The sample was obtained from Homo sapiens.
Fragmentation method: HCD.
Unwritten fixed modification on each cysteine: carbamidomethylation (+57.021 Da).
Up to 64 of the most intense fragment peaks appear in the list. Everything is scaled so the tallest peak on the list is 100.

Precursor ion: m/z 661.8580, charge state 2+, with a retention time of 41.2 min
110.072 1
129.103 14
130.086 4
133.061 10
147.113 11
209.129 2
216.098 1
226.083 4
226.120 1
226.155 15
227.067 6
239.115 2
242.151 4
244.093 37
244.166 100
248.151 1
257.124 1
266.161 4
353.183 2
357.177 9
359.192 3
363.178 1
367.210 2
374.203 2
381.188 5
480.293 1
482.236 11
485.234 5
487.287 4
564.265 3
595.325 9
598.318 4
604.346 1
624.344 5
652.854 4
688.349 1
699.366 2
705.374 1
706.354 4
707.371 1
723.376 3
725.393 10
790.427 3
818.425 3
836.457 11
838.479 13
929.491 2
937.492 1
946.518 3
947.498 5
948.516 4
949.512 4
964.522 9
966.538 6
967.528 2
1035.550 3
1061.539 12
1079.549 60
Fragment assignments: 147.113 y1 | 244.166 y2 | 359.192 y3 | 487.287 y4 | 624.344 y5 | 725.393 y6 | 838.479 y7 | 966.538 y8 | 604.346 y10^2+ | 244.093 b2 | 357.177 b3 | 485.234 b4 | 598.318 b5 | 699.366 b6 | 964.522 b8 | 1079.549 b9 | 129.103 y1-18 | 130.086 y1-17 | 226.155 y2-18 | 949.512 y8-17 | 226.083 b2-18 | 227.067 b2-17 | 818.425 b7-18 | 946.518 b8-18 | 947.498 b8-17 | 1061.539 b9-18 | 216.098 a2 | 652.854 parent-18^2+ | 239.115 TH internal | 242.151 QL internal | 266.161 HK internal | 367.210 THK internal | 381.188 HKD internal | 480.293 ITHK internal | 482.236 THKD internal | 110.072 imm. H
Rank 1: DQLQITHKDPK
Match confidence: high
Mods: none
Chemical formula: C57H95N17O19
Monoisotopic mass: 1321.6990 Da
Precursor error: +1.8 ppm
Intensity explained: 85%
Organism: Homo sapiens
Observed mass: 1321.701 Da